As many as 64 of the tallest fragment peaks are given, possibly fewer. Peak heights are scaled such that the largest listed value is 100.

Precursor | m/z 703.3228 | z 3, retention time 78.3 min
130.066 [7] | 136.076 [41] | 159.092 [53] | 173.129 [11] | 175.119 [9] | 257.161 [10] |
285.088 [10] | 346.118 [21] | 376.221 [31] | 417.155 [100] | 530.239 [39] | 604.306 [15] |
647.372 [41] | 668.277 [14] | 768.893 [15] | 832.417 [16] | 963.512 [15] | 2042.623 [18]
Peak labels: 376.221 y3 | 647.372 y6 | 346.118 b2 | 417.155 b3 | 530.239 b4 | 257.161 y2-H2O | 159.092 immonium W
Proposed sequence: (cam)-C(cam)QAIC(cam)DQWDNLGTLTQK
P(correct): 40%
Other possibilities: anything else (confidence 60%)
Observed mass: 2106.947 Da

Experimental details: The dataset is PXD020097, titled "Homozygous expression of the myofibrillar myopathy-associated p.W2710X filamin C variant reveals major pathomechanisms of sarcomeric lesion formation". The sample was obtained from Mus musculus. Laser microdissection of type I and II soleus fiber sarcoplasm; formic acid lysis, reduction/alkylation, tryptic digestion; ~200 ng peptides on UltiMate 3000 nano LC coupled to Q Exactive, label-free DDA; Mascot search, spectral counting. Conditions of this sample: material: soleus muscle fiber sarcoplasm, laser-microdissected; extract: tryptic digest. The protein sample was treated with trypsin for digestion. The data come from Q Exactive.